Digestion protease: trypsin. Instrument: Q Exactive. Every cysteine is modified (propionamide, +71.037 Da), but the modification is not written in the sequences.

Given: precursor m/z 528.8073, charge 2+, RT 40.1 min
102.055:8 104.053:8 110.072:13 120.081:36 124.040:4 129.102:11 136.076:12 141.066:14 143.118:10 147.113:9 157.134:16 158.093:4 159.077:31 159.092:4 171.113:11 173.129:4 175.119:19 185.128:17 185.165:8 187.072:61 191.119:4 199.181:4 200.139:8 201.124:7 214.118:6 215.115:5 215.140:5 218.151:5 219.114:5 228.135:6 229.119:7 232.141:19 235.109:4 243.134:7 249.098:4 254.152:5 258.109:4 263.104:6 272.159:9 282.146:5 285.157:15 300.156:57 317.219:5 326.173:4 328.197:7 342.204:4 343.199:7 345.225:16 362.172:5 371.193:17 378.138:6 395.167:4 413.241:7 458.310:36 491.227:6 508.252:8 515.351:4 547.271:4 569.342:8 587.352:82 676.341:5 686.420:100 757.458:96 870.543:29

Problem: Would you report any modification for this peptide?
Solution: No reportable modification.

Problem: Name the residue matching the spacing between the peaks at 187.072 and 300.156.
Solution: gap=113.084; residue=leucine or isoleucine (L/I); residue mass=113.084

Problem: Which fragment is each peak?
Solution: {"y1": 175.12, "y2": 232.14, "y3": 345.23, "y4": 458.31, "y5": 587.35, "y6": 686.42, "y7": 757.46, "y8": 870.54, "b2": 187.07, "b3": 300.16, "b4": 371.19, "y1-NH3": 158.09, "y2-NH3": 215.12, "y3-NH3": 328.20, "y5-H2O": 569.34, "b3-H2O": 282.15, "a2": 159.08, "a3": 272.16, "a4": 343.20, "internal AV-CO": 143.12, "internal LA-CO": 157.13, "internal AV": 171.11, "internal LA": 185.13, "internal VE-CO": 201.12, "internal EL-CO": 215.14, "internal VE": 229.12, "internal EL": 243.13, "internal VEL": 342.20, "internal ELAV": 413.24, "Imm-E": 102.06}

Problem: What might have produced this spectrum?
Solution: GELAVELLGR (confidence 0.99)
Probably mixed in: QHELPAMDFVVVAK, charge 3, m/z 528.62; its peaks: y1 147.11, y2 218.15, y3 317.22, b3 395.17, b4 508.25, b6 676.34